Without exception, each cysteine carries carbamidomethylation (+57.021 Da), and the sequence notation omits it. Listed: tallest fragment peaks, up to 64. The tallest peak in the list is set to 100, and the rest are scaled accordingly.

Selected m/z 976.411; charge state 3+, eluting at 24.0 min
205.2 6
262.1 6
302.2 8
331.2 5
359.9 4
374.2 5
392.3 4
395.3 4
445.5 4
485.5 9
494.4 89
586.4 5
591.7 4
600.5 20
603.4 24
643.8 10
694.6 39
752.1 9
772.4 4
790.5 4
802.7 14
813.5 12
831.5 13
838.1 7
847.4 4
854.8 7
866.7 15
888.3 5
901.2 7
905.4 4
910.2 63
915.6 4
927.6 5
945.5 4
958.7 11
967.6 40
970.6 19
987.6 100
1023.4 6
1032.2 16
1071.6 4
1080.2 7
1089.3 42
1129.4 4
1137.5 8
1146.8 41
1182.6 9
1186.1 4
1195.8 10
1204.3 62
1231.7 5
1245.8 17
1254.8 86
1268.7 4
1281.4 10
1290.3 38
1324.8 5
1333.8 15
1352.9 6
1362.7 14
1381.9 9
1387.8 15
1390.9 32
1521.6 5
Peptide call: FGGSATDDNEDSGATDTSPDPTADASGGRR
Confidence in the match: 99%
Close rivals: none
Explained intensity: 85% | Precursor neutral mass: 2926.211 Da | Stretches of unproven order: P19-D20, P21-T22, A25-S26, G27-R30
Annotation: 987.6: y10, 494.4: y10++, 1254.8: y25++, 910.2: y19++, 1204.3: y24++, 1089.3: y22++, 1146.8: y23++, 967.6: y20++, 694.6: y14++, 1290.3: y26++, 1390.9: y29++, 603.4: y6, 600.5: y12++, 1245.8: y25-H2O++, 1032.2: y21++, 1333.8: y27++, 1387.8: y14, 866.7: y18++, 802.7: y16++, 958.7: y20-H2O++, 1281.4: y26-H2O++ or y26-NH3++, 643.8: y13++, 1182.6: y12-NH3, 752.1: y15++, 1381.9: y29-H2O++, 1137.5: y23-H2O++, 302.2: y6++, 1080.2: y22-H2O++, 838.1: y17++, 205.2: b2, 262.1: b3, 927.6: y29+++, 586.4: y6-NH3, 1268.7: y13-H2O, 392.3: a5, 847.4: b9-H2O, 772.4: y8-NH3, 359.9: y7++, 395.3: y8++, 445.5: y4

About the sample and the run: Sample conditions: run type: fraction series; organism: Candidatus Nanohaloarchaeum antarcticus with Halorubrum lacusprofundi (enrichment co-culture); material: cells (whole cell protein extract); extract: SDS-PAGE gel slice, in-gel trypsin digest; fraction: gel slice 95-175 kDa. Protease for the digest: trypsin. Acquisition instrument: Orbitrap Fusion Lumos. Fragments were measured at unit resolution, so match them within 0.5 m/z.